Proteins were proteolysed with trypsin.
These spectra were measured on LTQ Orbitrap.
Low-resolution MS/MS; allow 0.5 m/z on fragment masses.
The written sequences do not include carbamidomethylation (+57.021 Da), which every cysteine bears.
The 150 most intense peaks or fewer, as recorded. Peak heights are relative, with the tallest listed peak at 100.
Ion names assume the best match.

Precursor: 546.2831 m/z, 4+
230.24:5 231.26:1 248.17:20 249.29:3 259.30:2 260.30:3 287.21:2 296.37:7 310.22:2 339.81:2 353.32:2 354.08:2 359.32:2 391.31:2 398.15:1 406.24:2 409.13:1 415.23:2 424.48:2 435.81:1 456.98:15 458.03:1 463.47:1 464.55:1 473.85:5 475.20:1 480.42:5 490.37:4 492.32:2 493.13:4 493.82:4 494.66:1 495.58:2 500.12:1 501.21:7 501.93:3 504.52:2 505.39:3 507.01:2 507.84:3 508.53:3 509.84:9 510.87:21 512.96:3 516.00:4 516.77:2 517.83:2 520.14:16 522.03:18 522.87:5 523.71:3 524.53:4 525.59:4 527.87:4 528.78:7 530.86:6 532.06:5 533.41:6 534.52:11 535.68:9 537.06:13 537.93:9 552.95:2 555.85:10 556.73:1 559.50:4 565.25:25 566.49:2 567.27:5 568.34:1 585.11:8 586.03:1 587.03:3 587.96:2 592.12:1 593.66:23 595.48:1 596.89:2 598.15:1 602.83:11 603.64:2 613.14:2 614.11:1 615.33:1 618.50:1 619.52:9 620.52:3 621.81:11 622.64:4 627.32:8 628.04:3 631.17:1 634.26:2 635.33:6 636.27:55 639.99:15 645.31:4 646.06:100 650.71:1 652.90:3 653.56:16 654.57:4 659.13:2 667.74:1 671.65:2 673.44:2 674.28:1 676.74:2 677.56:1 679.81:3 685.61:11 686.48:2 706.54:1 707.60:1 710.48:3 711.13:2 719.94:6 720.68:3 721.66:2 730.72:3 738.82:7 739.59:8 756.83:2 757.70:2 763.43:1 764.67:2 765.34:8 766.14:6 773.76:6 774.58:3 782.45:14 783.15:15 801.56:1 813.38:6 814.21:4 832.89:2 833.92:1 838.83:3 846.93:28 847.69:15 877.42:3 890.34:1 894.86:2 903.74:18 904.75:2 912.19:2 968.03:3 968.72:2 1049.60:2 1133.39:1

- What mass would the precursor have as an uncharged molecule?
  It comes to 2181.103 Da, via (m/z − 1.00728) × 4.

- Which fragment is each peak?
  y10(2+) = 653.56 | y13(2+) +SGN = 782.45 | y13(3+) = 522.03 | y16(3+) +DEV = 636.27 | b3 +LR(+6)D = 391.31 | b4 +E = 520.14 | b5 +V = 619.52 | b8 +SGN = 877.42 | a2 = 248.17 | b5 M+1 = 620.52

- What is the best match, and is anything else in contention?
  LR(+6)DEVSGNHLHVCYIETK(+6) (confidence 99%)

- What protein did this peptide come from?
  Transposon Ty1-BL Gag-Pol polyprotein (TY1B-BL, Q12490), residues 1713 to 1730; the same sequence is also encoded elsewhere (other genes: 15).

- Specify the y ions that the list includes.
  y10, y13 and y16.

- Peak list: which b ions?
  b3, b4, b5 and b8.

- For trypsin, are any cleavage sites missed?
  No.